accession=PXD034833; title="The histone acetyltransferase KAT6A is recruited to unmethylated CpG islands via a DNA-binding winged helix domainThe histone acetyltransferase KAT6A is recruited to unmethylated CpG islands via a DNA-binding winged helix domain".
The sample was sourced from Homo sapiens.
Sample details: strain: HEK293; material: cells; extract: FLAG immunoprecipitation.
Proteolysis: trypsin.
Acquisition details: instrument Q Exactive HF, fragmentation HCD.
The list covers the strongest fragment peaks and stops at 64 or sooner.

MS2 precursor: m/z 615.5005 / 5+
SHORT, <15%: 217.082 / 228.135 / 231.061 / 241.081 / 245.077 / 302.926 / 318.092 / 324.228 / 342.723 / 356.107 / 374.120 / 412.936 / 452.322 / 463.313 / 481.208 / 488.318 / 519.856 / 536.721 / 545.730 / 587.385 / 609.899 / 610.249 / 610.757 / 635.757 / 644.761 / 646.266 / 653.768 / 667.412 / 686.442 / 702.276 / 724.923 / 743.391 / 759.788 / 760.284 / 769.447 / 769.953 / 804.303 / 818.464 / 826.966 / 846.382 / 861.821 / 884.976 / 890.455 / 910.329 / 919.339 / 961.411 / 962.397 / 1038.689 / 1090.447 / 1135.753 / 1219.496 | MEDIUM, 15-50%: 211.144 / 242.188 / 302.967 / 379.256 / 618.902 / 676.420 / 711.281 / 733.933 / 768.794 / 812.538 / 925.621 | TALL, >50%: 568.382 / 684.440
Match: KSKDEEEDEESDDADDTPILKPVSLLR [99%]
PTMs: none; Elemental formula: C128H209N33O54; Error: +1.3 ppm; Protein match: Histone acetyltransferase KAT6A (KAT6A, Q92794); Location: 1103-1129; Stretches of unproven order: K1-E7, S24-R27
Assigned peaks: y10 2+ (568.38) | y6 (684.44) | y13 2+ (733.93) | b13 2+ (768.79) | y7 (812.54) | y10 3+ (379.26) | y8 (925.62) | y11 2+ (618.90) | b12 2+ (711.28) | internal-PI (211.14) | y12 2+ (676.42) | internal-LK (242.19) | b9 2+ (545.73) | b10 2+ (610.25) | b16 2+ (919.34) | y13-H2O 2+ (724.92) | y14 2+ 13C (769.95) | y15 2+ (826.97) | internal-DD (231.06) | y10 (1135.75) | internal-PIL (324.23) | b15 2+ (861.82) | y6-NH3 (667.41) | y14 2+ (769.45) | internal-DE (245.08) | b8 (961.41) | y4 (488.32) | b12-H2O 2+ (702.28) | b8 2+ (481.21) | b11 2+ (653.77) | b9 (1090.45) | b13-NH3 2+ (760.28) | internal-ES (217.08) | b13-H2O 2+ (759.79) | b9-H2O 2+ (536.72) | b7 (846.38) | b14 2+ (804.30) | internal-PILK (452.32) | internal-DEE (374.12) | y11 3+ (412.94) | y9 (1038.69) | y9 2+ (519.86) | b10 (1219.50) | b16-H2O 2+ (910.33) | y8 2+ (463.31) | y6 2+ (342.72) | internal-SDD (318.09) | b11-H2O 2+ (644.76) | internal-DEE-H2O (356.11) | y11-H2O 2+ (609.90) | y5 (587.39)